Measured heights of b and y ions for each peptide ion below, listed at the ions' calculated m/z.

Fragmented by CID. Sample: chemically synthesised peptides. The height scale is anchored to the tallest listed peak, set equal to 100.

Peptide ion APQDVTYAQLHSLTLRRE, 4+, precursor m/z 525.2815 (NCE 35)
794.43: 100 y13++
662.38: 81 y11++
506.29: 74 y8++
743.91: 73 y12++
562.83: 61 y9++
562.98: 61 y14+++
626.86: 53 y10++
529.96: 33 y13+++
412.18: 30 b4
644.01: 23 y16+++
843.97: 20 y14++
511.25: 18 b5
437.76: 16 y7++
337.86: 15 y8+++
775.36: 14 b7
612.30: 12 b6
375.56: 12 y9+++
974.46: 8 b9
169.10: 8 b2
901.48: 6 y15++
846.40: 4 b8
418.24: 4 y10+++
394.24: 4 y6++
598.99: 3 b16+++
297.16: 3 b3
656.32: 3 b12++
573.35: 2 y4
976.03: 1 b17++
651.02: 1 b17+++
1087.54: 1 b10
965.51: 1 y16++
460.26: 1 y3
712.86: 1 b13++
787.48: 1 y6
304.16: 1 y2
287.18: 1 y4++
292.18: 1 y7+++
763.39: 1 b14++
897.98: 1 b16++
263.16: 1 y6+++
874.51: 1 y7
154.09: 1 y3+++

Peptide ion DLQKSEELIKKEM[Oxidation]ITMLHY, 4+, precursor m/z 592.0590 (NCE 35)
728.72: 100 b18+++
713.04: 84 y17+++
670.35: 62 y16+++
655.34: 51 y10++
555.63: 46 y13+++
664.31: 39 y5
701.35: 35 b6
830.39: 29 b7
711.88: 28 y11++
656.88: 23 b11++
512.62: 23 y12+++
768.42: 20 y12++
572.30: 16 b5
943.47: 16 b8
319.14: 14 y2
901.98: 14 b15++
832.94: 13 y13++
182.08: 12 y1
474.92: 12 y11+++
645.34: 12 b16+++
528.78: 12 b9++
851.46: 12 b14++
721.40: 11 b12++
1024.04: 11 b17++
601.66: 10 b15+++
229.12: 9 b2
777.40: 9 y6
485.27: 8 b4
967.50: 8 b16++
940.98: 7 y15++
432.22: 7 y3
598.64: 6 y14+++
750.73: 6 y18+++
357.18: 6 b3
437.23: 6 y10+++
1056.56: 6 b9
438.25: 5 b11+++
481.27: 5 b12+++
415.70: 5 b7++
332.66: 5 y5++
472.24: 4 b8++
897.46: 4 y14++
924.43: 4 y7
1053.47: 3 y8
243.14: 2 b4++
394.53: 2 y9+++
395.56: 2 b10+++
351.18: 2 b6++
592.83: 1 b10++
282.14: 1 y4++
216.62: 1 y3++
1181.57: 1 y9
591.29: 1 y9++
1184.65: 1 b10
1092.57: 1 b18++
1309.66: 1 y10
1422.75: 1 y11
1441.79: 1 b12

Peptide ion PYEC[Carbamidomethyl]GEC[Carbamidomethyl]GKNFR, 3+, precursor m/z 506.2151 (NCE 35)
628.76: 100 y10++
710.29: 86 y11++
564.24: 24 y9++
564.33: 24 y4
621.35: 14 y5
391.19: 13 y6++
484.22: 11 y8++
261.12: 10 b2
436.23: 7 y3
390.17: 6 b3
781.38: 5 y6
736.26: 4 b6
550.20: 2 b4
967.44: 2 y8
322.19: 2 y2
175.12: 1 y1
607.22: 1 b5
455.71: 1 y7++
311.18: 1 y5++
671.76: 1 b11++
598.23: 1 b10++
910.42: 1 y7
1127.47: 1 y9
953.31: 1 b8
896.29: 1 b7
541.21: 1 b9++
1081.41: 1 b9
1195.45: 1 b10
1256.51: 1 y10